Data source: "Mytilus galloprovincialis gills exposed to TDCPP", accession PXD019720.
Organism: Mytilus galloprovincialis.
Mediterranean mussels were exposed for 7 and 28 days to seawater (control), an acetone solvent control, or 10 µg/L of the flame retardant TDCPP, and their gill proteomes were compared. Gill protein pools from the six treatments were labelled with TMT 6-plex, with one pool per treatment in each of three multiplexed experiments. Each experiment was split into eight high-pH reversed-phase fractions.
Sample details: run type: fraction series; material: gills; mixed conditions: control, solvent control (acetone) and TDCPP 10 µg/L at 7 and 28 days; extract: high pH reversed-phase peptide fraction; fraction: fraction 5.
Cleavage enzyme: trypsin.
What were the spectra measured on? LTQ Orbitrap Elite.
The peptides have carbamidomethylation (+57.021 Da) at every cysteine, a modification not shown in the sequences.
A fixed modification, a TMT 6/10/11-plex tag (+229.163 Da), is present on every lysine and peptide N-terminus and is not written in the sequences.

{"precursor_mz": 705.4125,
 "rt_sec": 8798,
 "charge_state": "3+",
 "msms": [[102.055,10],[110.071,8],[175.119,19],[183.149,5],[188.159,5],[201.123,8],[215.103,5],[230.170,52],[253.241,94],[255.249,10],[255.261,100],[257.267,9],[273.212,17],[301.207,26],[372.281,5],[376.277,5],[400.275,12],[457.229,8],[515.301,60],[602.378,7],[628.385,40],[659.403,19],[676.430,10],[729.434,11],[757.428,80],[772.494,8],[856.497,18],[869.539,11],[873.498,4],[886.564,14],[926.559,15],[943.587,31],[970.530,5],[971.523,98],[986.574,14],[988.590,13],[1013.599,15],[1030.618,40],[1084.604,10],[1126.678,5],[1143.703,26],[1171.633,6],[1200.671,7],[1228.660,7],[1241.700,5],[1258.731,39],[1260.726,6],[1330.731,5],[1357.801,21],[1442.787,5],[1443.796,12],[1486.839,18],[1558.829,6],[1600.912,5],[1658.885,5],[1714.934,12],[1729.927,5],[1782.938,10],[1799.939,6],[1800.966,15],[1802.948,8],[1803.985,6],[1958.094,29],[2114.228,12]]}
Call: AVDLEVDLSGPLGSKR
Assignment confidence: high, 99%
PTMs: only the fixed ones | Chemical formula: C87[13C]8H162N22[15N]2O29 | Calculated mass: 2113.2149 Da | Mass error: +0.4 ppm | Explained intensity: 66% | Cleavages seen: 12 of 15 | Observed mass: 2113.216 Da | Order not shown by the fragments: P11-L12, G13-K15
Peak labels: b7 971.523, b5 757.428, b3 515.301, tag ion 230.170, y8 1030.618, b4 628.385, y10 1258.731, y7 943.587, b1 301.207, y9 1143.703, y11 1357.801, y4-NH3 659.403, y1 175.119, b6 856.497, y12 1486.839, a1 273.212, y8-NH3 1013.599, y7-NH3 926.559, y6 886.564, b2 400.275, precursor 2114.228, y6-NH3 869.539, a5 729.434, b8 1084.604, y4 676.430, imm(E) 102.055, int VDLE 457.229, int LS 201.123, y5-NH3 772.494, b10 1228.660, y3-NH3 602.378, a10 1200.671, b9 1171.633, y10-NH3 1241.700, a2 372.281, y9-NH3 1126.678, int VD 215.103